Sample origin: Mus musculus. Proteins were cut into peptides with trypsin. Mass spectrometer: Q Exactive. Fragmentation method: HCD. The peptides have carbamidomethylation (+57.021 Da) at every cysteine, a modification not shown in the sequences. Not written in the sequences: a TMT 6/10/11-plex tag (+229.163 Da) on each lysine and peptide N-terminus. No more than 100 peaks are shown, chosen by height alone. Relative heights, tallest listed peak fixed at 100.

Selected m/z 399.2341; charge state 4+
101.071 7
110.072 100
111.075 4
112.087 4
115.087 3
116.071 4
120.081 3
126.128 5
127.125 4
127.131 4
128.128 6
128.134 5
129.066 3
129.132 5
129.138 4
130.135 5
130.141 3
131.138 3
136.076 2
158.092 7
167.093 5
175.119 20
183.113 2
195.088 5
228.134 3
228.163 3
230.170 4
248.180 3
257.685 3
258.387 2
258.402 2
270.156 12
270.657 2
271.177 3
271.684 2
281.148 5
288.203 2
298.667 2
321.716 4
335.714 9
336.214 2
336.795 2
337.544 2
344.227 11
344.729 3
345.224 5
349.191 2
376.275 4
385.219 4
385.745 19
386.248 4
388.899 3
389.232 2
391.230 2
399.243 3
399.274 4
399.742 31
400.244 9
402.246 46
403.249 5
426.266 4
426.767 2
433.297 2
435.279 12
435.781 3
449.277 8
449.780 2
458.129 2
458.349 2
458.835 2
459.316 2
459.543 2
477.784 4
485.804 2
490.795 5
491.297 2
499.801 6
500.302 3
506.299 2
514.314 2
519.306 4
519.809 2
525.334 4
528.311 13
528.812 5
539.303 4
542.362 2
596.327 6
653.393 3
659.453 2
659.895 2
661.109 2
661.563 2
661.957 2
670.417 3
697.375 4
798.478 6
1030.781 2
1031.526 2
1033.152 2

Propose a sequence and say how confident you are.
1. RGVQQVTGHGGLR - very strong

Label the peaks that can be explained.
mz,ion
101.07,immonium Q
110.07,immonium H
111.08,immonium H+i
112.09,immonium R-17
126.13,tag reporter
127.13,tag reporter
127.13,tag reporter
128.13,tag reporter
128.13,tag reporter
129.13,tag reporter
129.14,tag reporter
130.14,tag reporter
130.14,tag reporter
131.14,tag reporter
158.09,y1-17
167.09,internal GH-28
175.12,y1
195.09,internal GH
228.13,internal VQ
230.17,intact tag
270.16,y5(2+)
270.66,y5(2+)+i
271.18,y2-17
271.68,b3(2+)
288.20,y2
298.67,y6(2+)
335.71,b4(2+)
336.21,b4(2+)+i
345.22,y3
349.19,y7(2+)
385.22,y4-17
391.23,b5-17(2+)
402.25,y4
403.25,y4+i
426.27,b2-17
449.28,b6(2+)
449.78,b6(2+)+i
490.80,b7-18(2+)
491.30,b7-18(2+)+i
499.80,b7(2+)
500.30,b7(2+)+i
519.31,b8-18(2+)
519.81,b8-18(2+)+i
525.33,b3-17
528.31,b8(2+)
528.81,b8(2+)+i
539.30,y5
542.36,b3
596.33,y6
653.39,b4-17
670.42,b4
697.38,y7
798.48,b5

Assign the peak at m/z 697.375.
At m/z 697.375 the ion is y7, which denotes the last 7 residues (TGHGGLR), charge 1+.